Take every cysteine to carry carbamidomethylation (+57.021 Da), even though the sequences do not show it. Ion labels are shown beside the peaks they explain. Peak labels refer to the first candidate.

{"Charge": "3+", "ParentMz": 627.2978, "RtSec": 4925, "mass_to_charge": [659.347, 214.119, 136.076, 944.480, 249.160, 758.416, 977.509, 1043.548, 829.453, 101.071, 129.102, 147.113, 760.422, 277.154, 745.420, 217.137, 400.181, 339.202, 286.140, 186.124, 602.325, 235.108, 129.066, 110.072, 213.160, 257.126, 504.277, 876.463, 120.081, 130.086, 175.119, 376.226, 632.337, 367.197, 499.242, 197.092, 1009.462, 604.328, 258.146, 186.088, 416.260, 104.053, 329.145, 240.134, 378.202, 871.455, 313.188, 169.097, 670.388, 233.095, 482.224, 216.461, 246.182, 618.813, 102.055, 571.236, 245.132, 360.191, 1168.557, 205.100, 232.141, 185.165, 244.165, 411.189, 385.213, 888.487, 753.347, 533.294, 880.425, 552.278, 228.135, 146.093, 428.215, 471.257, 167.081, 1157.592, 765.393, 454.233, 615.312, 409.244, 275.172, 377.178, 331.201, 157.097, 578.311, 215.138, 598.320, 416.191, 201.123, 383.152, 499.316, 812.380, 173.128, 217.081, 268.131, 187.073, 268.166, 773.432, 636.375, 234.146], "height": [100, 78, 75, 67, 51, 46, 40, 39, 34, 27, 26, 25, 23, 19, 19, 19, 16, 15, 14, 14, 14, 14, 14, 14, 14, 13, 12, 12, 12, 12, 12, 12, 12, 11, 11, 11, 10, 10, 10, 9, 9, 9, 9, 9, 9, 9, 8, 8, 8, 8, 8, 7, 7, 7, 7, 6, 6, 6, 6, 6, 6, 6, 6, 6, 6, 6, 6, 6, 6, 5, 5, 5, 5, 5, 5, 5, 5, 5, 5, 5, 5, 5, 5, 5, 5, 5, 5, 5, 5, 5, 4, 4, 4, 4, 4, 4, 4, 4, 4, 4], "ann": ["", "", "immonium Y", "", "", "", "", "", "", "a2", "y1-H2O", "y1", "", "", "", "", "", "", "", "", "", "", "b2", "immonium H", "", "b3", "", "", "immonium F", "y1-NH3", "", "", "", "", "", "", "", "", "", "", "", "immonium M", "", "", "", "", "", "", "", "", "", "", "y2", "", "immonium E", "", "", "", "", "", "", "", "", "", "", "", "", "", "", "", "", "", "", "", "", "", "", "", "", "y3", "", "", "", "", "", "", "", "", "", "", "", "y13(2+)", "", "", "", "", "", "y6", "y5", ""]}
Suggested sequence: AGQMENTNNFHNLYVK
Confidence: 90%
Modifications: none
Calculated mass: 1878.8683 Da
Precursor error: +1.7 ppm
Share of listed intensity explained: 19%
Backbone bonds with an ion: 7 of 15
Source protein: Adenylate cyclase type 2 (ADCY2, Q08462)
Precursor neutral mass: 1878.872 Da
Residues whose order the peaks leave open: A1-G2, M4-F10, N12-L13
Likely also present: YLTMLQTQQK (2+), giving 275.172: y2; 277.154: b2; 378.202: b3; 504.277: y4; 632.337: y5; 745.420: y6; 876.463: y7; 977.509: y8

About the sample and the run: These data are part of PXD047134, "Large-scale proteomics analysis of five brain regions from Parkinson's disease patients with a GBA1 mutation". Organism of origin: Homo sapiens. The sample: material: brain tissue; clinical group: idiopathic Parkinson's disease. Proteolysis: trypsin. Acquired on Q Exactive HF with HCD.